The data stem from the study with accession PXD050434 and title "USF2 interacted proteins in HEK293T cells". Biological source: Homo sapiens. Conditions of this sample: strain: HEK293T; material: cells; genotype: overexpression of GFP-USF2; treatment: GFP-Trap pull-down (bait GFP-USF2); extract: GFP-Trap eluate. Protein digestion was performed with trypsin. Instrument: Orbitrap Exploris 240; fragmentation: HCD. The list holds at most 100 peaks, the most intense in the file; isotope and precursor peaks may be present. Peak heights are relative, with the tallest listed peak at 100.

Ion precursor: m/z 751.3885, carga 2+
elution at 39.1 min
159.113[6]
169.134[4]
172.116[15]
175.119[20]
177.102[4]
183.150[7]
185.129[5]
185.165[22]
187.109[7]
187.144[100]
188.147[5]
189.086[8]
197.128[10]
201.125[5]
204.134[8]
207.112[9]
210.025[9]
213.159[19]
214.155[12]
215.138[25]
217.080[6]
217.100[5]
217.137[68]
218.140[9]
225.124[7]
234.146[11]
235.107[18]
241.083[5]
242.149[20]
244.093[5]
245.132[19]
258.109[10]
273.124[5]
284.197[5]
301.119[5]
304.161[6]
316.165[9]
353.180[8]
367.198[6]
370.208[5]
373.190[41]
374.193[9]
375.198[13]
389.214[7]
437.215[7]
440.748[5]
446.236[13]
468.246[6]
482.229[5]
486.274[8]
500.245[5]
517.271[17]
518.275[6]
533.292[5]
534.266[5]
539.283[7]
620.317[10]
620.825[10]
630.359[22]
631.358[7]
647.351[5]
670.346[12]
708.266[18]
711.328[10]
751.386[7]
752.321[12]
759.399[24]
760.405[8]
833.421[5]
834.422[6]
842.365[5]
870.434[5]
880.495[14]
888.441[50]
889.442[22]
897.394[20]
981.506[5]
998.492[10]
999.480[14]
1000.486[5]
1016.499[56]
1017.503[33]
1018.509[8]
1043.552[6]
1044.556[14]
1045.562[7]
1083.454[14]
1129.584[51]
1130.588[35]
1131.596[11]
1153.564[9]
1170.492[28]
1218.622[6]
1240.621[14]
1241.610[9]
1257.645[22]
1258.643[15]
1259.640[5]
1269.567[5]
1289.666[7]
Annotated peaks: 175.119 (y1 +R), 304.161 (y2 +E), 375.198 (y3 +A), 446.236 (y4 +A), 517.271 (y5 +A), 630.359 (y6 +L), 759.399 (y7 +E), 888.441 (y8 +E), 1016.499 (y9 +Q), 1129.584 (y10 +L), 1257.645 (y11 +Q), 245.132 (b2 +MI), 373.190 (b3 +Q), 486.274 (b4 +L), 500.245 (y5-NH3), 870.434 (y8-H2O), 998.492 (y9-H2O), 999.480 (y9-NH3), 1240.621 (y11-NH3), 620.317 (y11-H2O 2+), 217.137 (a2), 751.386 (precursor 2+), 185.129 (int. LA), 214.155 (int. IQ-CO), 242.149 (int. IQ), 258.109 (int. QE), 370.208 (int. QLQ), 218.140 (a2 isotope), 374.193 (b3 isotope), 518.275 (y5 isotope), 631.358 (y6 isotope), 760.405 (y7 isotope), 889.442 (y8 isotope), 1000.486 (y9-NH3 isotope), 1017.503 (y9 isotope), 1018.509 (y9 2nd isotope), 1130.588 (y10 isotope), 1131.596 (y10 2nd isotope), 1258.643 (y11 isotope), 1259.640 (y11 2nd isotope)
Top hit: MIQLQEELAAAER (prob. 99%)
Chemical formula: C63H108N18O22S
Monoisotopic mass: 1500.7606 Da
Error: +1.2 ppm
Intensity explained: 53%
Cleavages seen: 11 of 12
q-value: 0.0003
Precursor neutral mass: 1500.762 Da